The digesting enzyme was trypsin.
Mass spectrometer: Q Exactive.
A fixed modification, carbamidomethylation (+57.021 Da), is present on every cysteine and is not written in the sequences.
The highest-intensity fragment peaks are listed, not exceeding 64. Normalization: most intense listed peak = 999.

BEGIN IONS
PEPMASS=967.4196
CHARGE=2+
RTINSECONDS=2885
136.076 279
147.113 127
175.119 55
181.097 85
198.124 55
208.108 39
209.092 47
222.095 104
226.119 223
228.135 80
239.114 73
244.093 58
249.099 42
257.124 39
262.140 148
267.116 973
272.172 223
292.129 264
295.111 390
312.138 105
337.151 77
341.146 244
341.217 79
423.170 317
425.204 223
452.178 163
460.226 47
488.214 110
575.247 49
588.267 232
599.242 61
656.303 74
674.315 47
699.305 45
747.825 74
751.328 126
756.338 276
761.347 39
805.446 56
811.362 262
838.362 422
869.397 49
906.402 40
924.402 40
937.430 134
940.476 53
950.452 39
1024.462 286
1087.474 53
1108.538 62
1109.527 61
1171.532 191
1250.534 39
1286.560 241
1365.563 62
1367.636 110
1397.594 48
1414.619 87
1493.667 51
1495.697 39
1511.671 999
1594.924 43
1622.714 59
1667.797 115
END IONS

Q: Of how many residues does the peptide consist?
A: The peptide is 15 residues long.

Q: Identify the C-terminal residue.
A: Lysine [K].

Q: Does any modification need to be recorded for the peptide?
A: No reportable modification.

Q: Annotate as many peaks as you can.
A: {"147.113": "y1", "262.140": "y2", "425.204": "y3", "588.267": "y4", "751.328": "y5", "838.362": "y6", "937.430": "y7", "1024.462": "y8", "1171.532": "y9", "1286.560": "y10", "1414.619": "y11", "1511.671": "y12", "756.338": "y12^2", "295.111": "b2", "423.170": "b3", "1397.594": "y11-NH3", "699.305": "y11-NH3^2", "1493.667": "y12-H2O", "747.825": "y12-NH3^2", "1622.714": "y13-NH3", "811.362": "y13-H2O^2", "267.116": "a2", "198.124": "int(QP-CO)", "226.119": "int(QP)", "244.093": "int(QD)", "292.129": "int(YQ)", "341.146": "int(PQD)", "488.214": "int(PQDF)", "575.247": "int(PQDFS)", "674.315": "int(PQDFSV)", "136.076": "Y immonium"}

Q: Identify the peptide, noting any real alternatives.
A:
* MYQPQDFSVSYYYDK [firm]

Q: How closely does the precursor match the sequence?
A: The deviation from the calculated m/z of 967.4193 is +0.3 ppm.

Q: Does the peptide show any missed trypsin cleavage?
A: Missed sites: 0.

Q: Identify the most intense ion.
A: At m/z 1511.671 the ion is y12, which denotes the last 12 residues (PQDFSVSYYYDK), charge 1+.